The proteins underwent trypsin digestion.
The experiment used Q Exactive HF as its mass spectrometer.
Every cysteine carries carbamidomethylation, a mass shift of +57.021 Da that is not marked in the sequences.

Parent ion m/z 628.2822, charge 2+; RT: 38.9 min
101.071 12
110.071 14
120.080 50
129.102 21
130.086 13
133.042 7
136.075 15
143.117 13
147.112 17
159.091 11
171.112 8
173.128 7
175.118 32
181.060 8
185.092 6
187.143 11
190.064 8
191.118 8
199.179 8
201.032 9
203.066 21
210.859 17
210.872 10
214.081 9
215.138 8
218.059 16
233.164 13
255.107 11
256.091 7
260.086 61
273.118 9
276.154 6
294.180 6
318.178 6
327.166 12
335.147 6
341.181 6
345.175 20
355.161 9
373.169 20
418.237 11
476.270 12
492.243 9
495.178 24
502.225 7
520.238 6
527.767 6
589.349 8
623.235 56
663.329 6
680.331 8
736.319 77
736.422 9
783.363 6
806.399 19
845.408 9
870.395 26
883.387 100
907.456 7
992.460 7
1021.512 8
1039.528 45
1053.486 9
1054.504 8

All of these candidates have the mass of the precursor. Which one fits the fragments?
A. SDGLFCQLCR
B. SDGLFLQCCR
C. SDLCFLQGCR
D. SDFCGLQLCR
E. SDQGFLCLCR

Best fit: B
Tally of matched b and y ions: 9 for A, 11 for B, 6 for C, 4 for D and 4 for E.

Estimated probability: 0.99
Fragment annotation:
* 175.118 = y1 +R
* 335.147 = y2 +C
* 495.178 = y3 +C
* 623.235 = y4 +Q
* 736.319 = y5 +L
* 883.387 = y6 +F
* 1053.486 = y8 +GL
* 203.066 = b2 +SD
* 260.086 = b3 +G
* 373.169 = b4 +L
* 520.238 = b5 +F
* 355.161 = b4-H2O
* 502.225 = b5-H2O
* 345.175 = a4
* 492.243 = a5
* 143.117 = internal-GL-CO
* 171.112 = internal-GL
* 318.178 = internal-GLF
* 101.071 = imm Q
* 120.080 = imm F
* 133.042 = imm C(cam)